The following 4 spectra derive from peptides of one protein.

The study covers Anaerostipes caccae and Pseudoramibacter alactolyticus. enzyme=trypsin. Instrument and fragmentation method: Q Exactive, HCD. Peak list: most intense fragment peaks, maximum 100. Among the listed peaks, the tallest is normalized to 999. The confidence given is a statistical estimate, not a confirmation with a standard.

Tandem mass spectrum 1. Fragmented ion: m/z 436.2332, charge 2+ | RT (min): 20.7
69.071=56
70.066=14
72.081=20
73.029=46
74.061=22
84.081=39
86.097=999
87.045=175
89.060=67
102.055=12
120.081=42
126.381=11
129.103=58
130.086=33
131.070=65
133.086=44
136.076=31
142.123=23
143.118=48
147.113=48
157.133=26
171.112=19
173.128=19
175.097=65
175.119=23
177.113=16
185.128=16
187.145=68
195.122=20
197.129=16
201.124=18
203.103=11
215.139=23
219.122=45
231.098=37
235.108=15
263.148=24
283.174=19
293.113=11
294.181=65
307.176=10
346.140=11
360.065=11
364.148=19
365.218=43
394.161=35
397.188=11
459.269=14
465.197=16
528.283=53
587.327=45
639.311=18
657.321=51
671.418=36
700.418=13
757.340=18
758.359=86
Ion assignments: imm. T (74.061) | imm. K-NH3 (84.081) | imm. L/I (86.097) | imm. E (102.055) | imm. F (120.081) | y1-H2O+ (129.103) | y1-NH3+ (130.086) | imm. Y (136.076) | y1+ (147.113) | a2+ (187.145) | b2-H2O+ (197.129) | int. TE-CO (203.103) | b2+ (215.139) | int. TE (231.098) | int. YA (235.108) | int. EY (293.113) | y2+ (294.181) | int. EYA-H2O (346.140) | int. EYA (364.148) | y3+ (365.218) | int. TEY (394.161) | int. TEYA (465.197) | y4+ (528.283) | y5-H2O+ (639.311) | y5+ (657.321)
Candidate: ITEYAFK
Estimated confidence: 0.99

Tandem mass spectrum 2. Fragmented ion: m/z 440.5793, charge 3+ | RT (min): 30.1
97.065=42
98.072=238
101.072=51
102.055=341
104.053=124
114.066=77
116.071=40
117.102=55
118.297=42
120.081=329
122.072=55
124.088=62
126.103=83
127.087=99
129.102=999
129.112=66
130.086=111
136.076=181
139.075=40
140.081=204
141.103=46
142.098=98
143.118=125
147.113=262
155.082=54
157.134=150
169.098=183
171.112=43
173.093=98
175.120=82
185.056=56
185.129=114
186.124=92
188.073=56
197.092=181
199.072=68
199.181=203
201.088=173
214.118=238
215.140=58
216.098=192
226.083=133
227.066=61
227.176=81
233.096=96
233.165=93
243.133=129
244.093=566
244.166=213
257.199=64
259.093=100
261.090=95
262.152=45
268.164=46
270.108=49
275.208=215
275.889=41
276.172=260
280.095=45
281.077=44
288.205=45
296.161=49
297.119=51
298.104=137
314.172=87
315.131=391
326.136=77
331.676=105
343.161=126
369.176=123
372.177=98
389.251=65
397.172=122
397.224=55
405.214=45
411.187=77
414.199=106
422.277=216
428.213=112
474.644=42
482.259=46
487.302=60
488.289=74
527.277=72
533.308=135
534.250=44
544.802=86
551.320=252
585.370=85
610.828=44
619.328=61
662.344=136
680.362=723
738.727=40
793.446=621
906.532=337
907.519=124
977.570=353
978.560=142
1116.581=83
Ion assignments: imm. E (102.055) | imm. F (120.081) | y1-H2O+ (129.102) | y1-NH3+ (130.086) | y1+ (147.113) | a2+ (186.124) | b2-NH3+ (197.092) | b2+ (214.118) | y2-H2O+ (257.199) | y2+ (275.208) | int. EAL-H2O (296.161) | int. NEA-H2O (297.119) | int. EAL (314.172) | int. NEA (315.131) | b3-NH3+ (326.136) | y5-H2O++ (331.676) | b3+ (343.161) | int. IEE (372.177) | b4-NH3+ (397.172) | y6++ (397.224) | int. EFK (405.214) | b4+ (414.199) | y3+ (422.277) | int. NEAL (428.213) | b5+ (527.277) | y4-H2O+ (533.308) | y9-H2O++ (544.802) | y4+ (551.320) | y10++ (610.828) | y5-H2O+ (662.344) | y5+ (680.362) | y6+ (793.446) | y7+ (906.532) | y8+ (977.570)
Candidate: VNEALIEEFKK
Estimated confidence: 0.99

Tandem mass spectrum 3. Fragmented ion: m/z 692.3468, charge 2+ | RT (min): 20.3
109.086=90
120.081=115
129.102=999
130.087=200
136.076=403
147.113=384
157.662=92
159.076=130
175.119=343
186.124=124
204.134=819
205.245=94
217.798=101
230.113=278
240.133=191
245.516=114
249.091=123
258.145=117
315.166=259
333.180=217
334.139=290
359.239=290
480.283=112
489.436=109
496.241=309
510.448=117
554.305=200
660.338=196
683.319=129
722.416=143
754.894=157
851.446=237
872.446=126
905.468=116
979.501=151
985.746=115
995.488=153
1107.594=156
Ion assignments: y1-H2O+ (129.102) | y1-NH3+ (130.087) | imm. Y (136.076) | y1+ (147.113) | y2-H2O+ (186.124) | y2+ (204.134) | int. EK-H2O (240.133) | a2+ (249.091) | int. EK (258.145) | y3-H2O+ (315.166) | y3+ (333.180) | y4+ (496.241) | y9++ (554.305) | y6+ (722.416) | y7+ (851.446) | y8+ (979.501) | y9+ (1107.594)
Candidate: M(ox)EKQELLYEGK
Estimated confidence: 0.99

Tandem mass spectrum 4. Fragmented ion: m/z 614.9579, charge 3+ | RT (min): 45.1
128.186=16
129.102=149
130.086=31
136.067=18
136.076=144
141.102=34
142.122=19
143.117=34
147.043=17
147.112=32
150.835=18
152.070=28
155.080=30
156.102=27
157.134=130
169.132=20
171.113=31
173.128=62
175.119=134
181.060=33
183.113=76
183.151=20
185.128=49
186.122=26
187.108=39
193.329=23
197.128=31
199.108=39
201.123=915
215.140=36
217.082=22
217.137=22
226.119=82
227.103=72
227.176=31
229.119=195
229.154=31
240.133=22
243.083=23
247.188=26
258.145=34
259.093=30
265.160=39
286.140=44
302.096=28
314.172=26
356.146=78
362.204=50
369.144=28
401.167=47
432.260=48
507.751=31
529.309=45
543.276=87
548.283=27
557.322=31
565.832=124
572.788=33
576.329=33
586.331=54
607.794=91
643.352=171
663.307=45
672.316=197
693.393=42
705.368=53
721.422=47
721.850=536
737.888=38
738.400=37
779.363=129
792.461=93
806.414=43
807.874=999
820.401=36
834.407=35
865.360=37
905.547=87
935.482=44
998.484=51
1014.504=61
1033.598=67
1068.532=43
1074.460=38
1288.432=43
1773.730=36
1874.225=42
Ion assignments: imm. Y (136.076) | int. LG-CO (143.117) | int. LG (171.113) | y1+ (175.119) | a2+ (201.123) | b2+ (229.119) | a3+ (258.145) | int. EE (259.093) | b3+ (286.140) | b4+ (401.167) | y7++ (507.751) | y8++ (543.276) | int. EVYR (548.283) | y4-NH3+ (576.329) | y9++ (607.794) | y10-H2O++ (663.307) | y10++ (672.316) | y5-NH3+ (705.368) | y11++ (721.850) | y12++ (779.363) | y13++ (807.874) | y6-NH3+ (834.407) | y7+ (1014.504)
Candidate: DLGDVEEAYEEVYRR
Estimated confidence: 0.99

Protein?
Phosphoribosylaminoimidazole-succinocarboxamide synthase (purC, B0MBN9, Anaerostipes caccae).

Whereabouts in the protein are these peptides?
MEKQELLYEGK (1-11), ITEYAFK (151-157), VNEALIEEFKK (158-168), DLGDVEEAYEEVYRR (217-231).

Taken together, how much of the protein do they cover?
Sequence coverage is 19% (44 of 234 residues).